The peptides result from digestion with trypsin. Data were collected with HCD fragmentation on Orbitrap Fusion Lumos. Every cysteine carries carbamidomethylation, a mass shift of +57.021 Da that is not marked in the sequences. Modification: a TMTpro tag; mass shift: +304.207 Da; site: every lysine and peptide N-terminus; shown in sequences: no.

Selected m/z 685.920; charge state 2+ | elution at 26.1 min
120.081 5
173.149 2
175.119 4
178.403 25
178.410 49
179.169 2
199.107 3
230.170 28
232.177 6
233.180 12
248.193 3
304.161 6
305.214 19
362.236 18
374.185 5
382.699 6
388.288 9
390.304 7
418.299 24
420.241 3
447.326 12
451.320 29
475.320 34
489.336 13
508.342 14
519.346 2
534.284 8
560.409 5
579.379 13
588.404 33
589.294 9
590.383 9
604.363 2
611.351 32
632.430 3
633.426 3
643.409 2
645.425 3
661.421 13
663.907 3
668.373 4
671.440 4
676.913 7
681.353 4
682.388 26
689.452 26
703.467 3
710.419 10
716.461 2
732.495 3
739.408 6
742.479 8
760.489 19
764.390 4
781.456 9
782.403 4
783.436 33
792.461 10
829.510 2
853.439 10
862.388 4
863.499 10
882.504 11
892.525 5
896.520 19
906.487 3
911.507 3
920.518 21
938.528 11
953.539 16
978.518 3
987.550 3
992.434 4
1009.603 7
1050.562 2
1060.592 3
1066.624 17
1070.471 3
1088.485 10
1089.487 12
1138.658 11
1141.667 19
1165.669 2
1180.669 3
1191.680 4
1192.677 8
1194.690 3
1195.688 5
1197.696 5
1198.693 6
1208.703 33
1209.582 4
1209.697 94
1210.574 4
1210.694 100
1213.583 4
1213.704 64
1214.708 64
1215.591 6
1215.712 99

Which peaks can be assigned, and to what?
305.214 → tag ion
390.304 → a1+
418.299 → b1+
451.320 → y1+
489.336 → b2+
508.342 → y2+
579.379 → y3+
590.383 → b3+
633.426 → a4+
643.409 → b4-H2O+
661.421 → b4+
676.913 → precursor-H2O++
710.419 → y4+
781.456 → y5+
792.461 → b5+
863.499 → b6+
882.504 → y6+
892.525 → a7+
920.518 → b7+
953.539 → y7+

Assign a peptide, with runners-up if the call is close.
LATAMAGK (near certain)